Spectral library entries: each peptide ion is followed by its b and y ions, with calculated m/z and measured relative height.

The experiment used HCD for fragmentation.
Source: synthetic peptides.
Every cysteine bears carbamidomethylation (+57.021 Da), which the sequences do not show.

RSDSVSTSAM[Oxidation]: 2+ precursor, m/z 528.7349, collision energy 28
166.053,100% <y_1>
237.090,47% <y_2>
324.122,15% <y_3>
545.268,24% <b_5>
632.300,23% <b_6>
733.348,19% <b_7>
820.380,40% <b_8>
891.417,62% <b_9>

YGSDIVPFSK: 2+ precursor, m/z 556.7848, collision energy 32
147.113,3% <y_1>
221.092,29% <b_2>
234.145,15% <y_2>
308.124,5% <b_3>
381.213,5% <y_3>
423.151,10% <b_4>
446.742,1% <y_8++>
478.266,100% <y_4>
536.235,3% <b_5>
577.334,27% <y_5>
635.304,1% <b_6>
690.419,12% <y_6>
805.445,10% <y_7>
879.425,1% <b_8>
892.477,17% <y_8>
949.499,24% <y_9>

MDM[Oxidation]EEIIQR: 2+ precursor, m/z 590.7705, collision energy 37
175.119,62% <y_1>
247.075,43% <b_2>
303.178,54% <y_2>
394.110,20% <b_3>
416.262,83% <y_3>
467.737,2% <y_7++>
523.153,6% <b_4>
529.346,100% <y_4>
652.195,5% <b_5>
658.388,91% <y_5>
765.279,1% <b_6>
787.431,99% <y_6>
934.466,10% <y_7>
1049.493,11% <y_8>

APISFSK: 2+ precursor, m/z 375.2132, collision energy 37
147.113,34% <y_1>
169.097,21% <b_2>
234.145,100% <y_2>
339.695,8% <y_6++>
381.213,30% <y_3>
468.245,81% <y_4>
581.329,44% <y_5>
678.382,5% <y_6>

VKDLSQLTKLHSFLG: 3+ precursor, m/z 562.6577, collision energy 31
189.123,76% <y_2>
228.171,43% <b_2>
336.190,17% <b_6++>
336.192,17% <y_3>
343.198,19% <b_3>
451.758,7% <y_8++>
456.282,10% <b_4>
543.314,7% <b_5>
560.283,11% <y_5>
563.845,31% <b_10++>
615.846,19% <y_11++>
632.375,28% <b_11++>
671.372,32% <b_6>
672.388,29% <y_12++>
673.367,21% <y_6>
675.891,66% <b_12++>
729.901,100% <y_13++>
749.425,65% <b_13++>
784.456,10% <b_7>
793.949,56% <y_14++>
801.462,14% <y_7>
885.504,9% <b_8>
902.509,31% <y_8>
1015.594,11% <y_9>

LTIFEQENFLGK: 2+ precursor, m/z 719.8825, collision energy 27
147.113,5% <y_1>
204.134,34% <y_2>
215.139,42% <b_2>
317.218,12% <y_3>
328.223,10% <b_3>
418.219,1% <y_7++>
464.287,9% <y_4>
475.292,4% <b_4>
482.740,2% <y_8++>
556.275,12% <y_9++>
578.330,13% <y_5>
604.334,4% <b_5>
612.817,16% <y_10++>
663.340,3% <y_11++>
707.372,19% <y_6>
732.393,2% <b_6>
835.431,35% <y_7>
861.435,1% <b_7>
964.473,61% <y_8>
975.478,2% <b_8>
1111.542,100% <y_9>
1122.547,5% <b_9>
1224.626,31% <y_10>
1235.631,1% <b_10>
1325.674,7% <y_11>

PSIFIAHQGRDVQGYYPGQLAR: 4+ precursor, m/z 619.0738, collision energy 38
175.119,18% <y_1>
185.092,20% <b_2>
246.156,6% <y_2>
298.176,13% <b_3>
321.190,31% <y_6++>
359.240,8% <y_3>
383.716,2% <b_7++>
402.722,2% <y_7++>
408.216,2% <b_11+++>
445.245,13% <b_4>
447.745,1% <b_8++>
483.925,3% <b_13+++>
484.253,2% <y_8++>
487.299,8% <y_4>
502.932,5% <b_14+++>
544.320,40% <y_5>
554.307,1% <b_10++>
557.286,1% <b_15+++>
558.329,3% <b_5>
576.793,2% <y_10++>
611.820,11% <b_11++>
615.643,1% <y_16+++>
629.366,2% <b_6>
641.373,100% <y_6>
661.354,5% <b_12++>
725.383,6% <b_13++>
743.380,1% <b_20+++>
753.894,22% <b_14++>
766.425,2% <b_7>
790.402,5% <y_14++>
804.436,10% <y_7>
835.426,2% <b_15++>
854.432,7% <y_15++>
894.483,1% <b_8>
922.961,5% <y_16++>
958.480,7% <y_17++>
967.500,1% <y_8>
1015.022,3% <y_18++>
1024.521,4% <y_9>
1088.556,3% <y_19++>
1152.580,1% <y_10>
1251.648,1% <y_11>
1506.781,1% <b_14>

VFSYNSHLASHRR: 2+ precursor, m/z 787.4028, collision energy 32
175.119,100% <y_1>
247.144,27% <b_2>
334.176,15% <b_3>
482.265,17% <y_8++>
539.287,21% <y_9++>
620.818,19% <y_10++>
664.334,20% <y_11++>
737.869,22% <y_12++>
739.432,13% <y_6>
948.457,17% <b_8>
1019.495,13% <b_9>
1399.687,25% <b_12>

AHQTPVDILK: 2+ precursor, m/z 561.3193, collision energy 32
147.113,17% <y_1>
209.103,100% <b_2>
260.197,13% <y_2>
268.135,1% <b_5++>
317.669,1% <b_6++>
337.162,24% <b_3>
342.718,1% <y_6++>
373.281,11% <y_3>
375.182,4% <b_7++>
431.725,1% <b_8++>
438.210,11% <b_4>
457.271,1% <y_8++>
488.308,6% <y_4>
525.801,26% <y_9++>
587.376,1% <y_5>
634.331,1% <b_6>
684.429,23% <y_6>
749.358,13% <b_7>
785.477,22% <y_7>
862.442,9% <b_8>
913.535,20% <y_8>
975.526,2% <b_9>
1050.594,1% <y_9>

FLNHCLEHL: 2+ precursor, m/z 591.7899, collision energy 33
132.102,19% <y_1>
261.160,37% <b_2>
269.161,100% <y_2>
398.203,18% <y_3>
404.692,38% <y_6++>
461.714,49% <y_7++>
511.287,11% <y_4>
518.256,27% <y_8++>
526.243,42% <b_8++>
671.318,64% <y_5>
672.292,33% <b_5>
785.376,23% <b_6>
808.377,56% <y_6>
914.419,100% <b_7>
922.420,63% <y_7>

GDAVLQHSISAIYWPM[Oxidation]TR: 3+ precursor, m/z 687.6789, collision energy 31
173.056,4% <b_2>
175.119,4% <y_1>
244.093,11% <b_3>
260.631,14% <y_4++>
276.167,3% <y_2>
343.161,5% <b_4>
353.671,7% <y_5++>
423.202,3% <y_3>
435.202,1% <y_6++>
461.243,1% <b_9++>
504.759,3% <b_10++>
520.255,100% <y_4>
540.278,4% <b_11++>
706.334,48% <y_5>
721.363,7% <b_7>
739.366,3% <y_12++>
803.396,1% <y_13++>
808.395,9% <b_8>
859.938,1% <y_14++>
869.397,56% <y_6>
909.472,2% <y_15++>
921.479,8% <b_9>
982.482,8% <y_7>
1008.511,8% <b_10>
1053.519,3% <y_8>
1079.548,27% <b_11>
1140.551,6% <y_9>
1192.632,19% <b_12>
1253.635,1% <y_10>
1355.695,8% <b_13>

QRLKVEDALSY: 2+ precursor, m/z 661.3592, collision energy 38
182.081,94% <y_1>
269.113,89% <y_2>
285.167,26% <b_2>
313.211,5% <b_5++>
377.732,34% <b_6++>
398.251,24% <b_3>
435.246,32% <b_7++>
470.764,32% <b_8++>
526.346,39% <b_4>
570.822,4% <b_10++>
625.414,23% <b_5>
754.457,49% <b_6>
869.484,100% <b_7>
940.521,51% <b_8>
1053.605,18% <b_9>
1140.637,3% <b_10>